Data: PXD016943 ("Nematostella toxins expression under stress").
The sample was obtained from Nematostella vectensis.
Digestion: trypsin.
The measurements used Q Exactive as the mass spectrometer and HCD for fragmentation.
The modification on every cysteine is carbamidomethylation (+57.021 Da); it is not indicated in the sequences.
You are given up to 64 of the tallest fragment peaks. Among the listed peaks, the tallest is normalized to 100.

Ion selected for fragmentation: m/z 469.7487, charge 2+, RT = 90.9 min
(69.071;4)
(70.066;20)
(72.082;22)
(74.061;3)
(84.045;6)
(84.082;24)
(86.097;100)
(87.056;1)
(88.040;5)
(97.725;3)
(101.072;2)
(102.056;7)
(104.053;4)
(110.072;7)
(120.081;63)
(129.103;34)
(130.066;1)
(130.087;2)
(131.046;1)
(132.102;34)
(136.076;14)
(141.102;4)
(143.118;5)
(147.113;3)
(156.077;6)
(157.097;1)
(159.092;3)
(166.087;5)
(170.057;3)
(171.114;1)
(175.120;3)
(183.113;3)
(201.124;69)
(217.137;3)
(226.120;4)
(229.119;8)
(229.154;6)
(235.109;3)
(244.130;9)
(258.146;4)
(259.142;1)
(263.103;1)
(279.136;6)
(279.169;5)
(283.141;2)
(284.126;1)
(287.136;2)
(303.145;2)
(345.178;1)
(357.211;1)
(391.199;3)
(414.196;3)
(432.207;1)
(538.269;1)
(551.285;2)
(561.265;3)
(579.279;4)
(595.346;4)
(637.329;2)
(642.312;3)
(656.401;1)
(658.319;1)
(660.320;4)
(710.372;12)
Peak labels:
y1 132.102
y2 279.169
y5 595.346
y6 710.372
b2 229.119
b6 660.320
b6-H2O 642.312
a1 88.040
a2 201.124
int(SF) 235.109
int(DK) 244.130
int(DKT) 345.178
int(LDK) 357.211
int(DKTS) 432.207
immonium T 74.061
immonium K-NH3 84.082
immonium L/I 86.097
immonium F 120.081
Best match: DLDKTSFL
Certainty: very likely
Precursor error: +7.6 ppm; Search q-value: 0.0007; Peptide ends: one end was not made by the enzyme; Order not shown by the fragments: D1-L2, K4-S6